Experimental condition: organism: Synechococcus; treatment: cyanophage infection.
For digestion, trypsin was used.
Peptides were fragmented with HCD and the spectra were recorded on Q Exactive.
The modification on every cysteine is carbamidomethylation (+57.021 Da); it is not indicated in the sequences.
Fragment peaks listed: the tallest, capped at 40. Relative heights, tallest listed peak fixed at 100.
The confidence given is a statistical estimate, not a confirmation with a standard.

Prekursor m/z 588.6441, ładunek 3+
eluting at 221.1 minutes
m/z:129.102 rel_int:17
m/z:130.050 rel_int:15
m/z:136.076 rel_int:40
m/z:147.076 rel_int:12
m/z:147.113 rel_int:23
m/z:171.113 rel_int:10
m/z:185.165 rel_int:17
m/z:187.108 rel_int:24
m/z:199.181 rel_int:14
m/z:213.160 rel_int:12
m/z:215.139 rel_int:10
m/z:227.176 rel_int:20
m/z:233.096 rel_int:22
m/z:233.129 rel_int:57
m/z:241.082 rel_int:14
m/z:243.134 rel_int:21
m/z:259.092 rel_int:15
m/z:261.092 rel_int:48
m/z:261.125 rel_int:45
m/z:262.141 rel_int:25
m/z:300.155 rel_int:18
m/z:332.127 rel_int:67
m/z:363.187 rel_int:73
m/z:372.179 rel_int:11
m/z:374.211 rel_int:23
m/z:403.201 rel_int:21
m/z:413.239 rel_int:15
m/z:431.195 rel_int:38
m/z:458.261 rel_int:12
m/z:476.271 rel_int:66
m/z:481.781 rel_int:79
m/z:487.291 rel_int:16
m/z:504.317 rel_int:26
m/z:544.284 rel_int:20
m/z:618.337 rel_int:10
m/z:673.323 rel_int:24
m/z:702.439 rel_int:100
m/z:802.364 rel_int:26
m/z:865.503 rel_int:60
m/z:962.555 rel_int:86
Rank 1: MEAVLEEPYILLTDK
Est. probability: 99%
Monoisotopic mass: 1762.9063 Da; Precursor error: +2.4 ppm; Share of listed intensity explained: 93%; Bond coverage: 12 of 14
Peak identities: y6 (702.44) | y8 (962.56) | y8^2 (481.78) | y3 (363.19) | b3 (332.13) | y4 (476.27) | y7 (865.50) | internal PY-28 (233.13) | b2 (261.09) | internal PY (261.13) | immonium Y (136.08) | b4 (431.20) | b7 (802.36) | y2 (262.14) | b6 (673.32) | y1 (147.11) | internal PYI (374.21) | a2 (233.10) | a4 (403.20) | internal LE (243.13) | b5 (544.28) | internal IL (227.18) | internal EAV (300.16) | y1-18 (129.10) | internal VL-28 (185.17) | internal PYIL (487.29) | internal EE (259.09) | internal EAVL (413.24) | internal IL-28 (199.18) | internal EE-18 (241.08) | internal VL (213.16) | y4-18 (458.26) | internal LEE (372.18) | internal LT (215.14) | internal AV (171.11)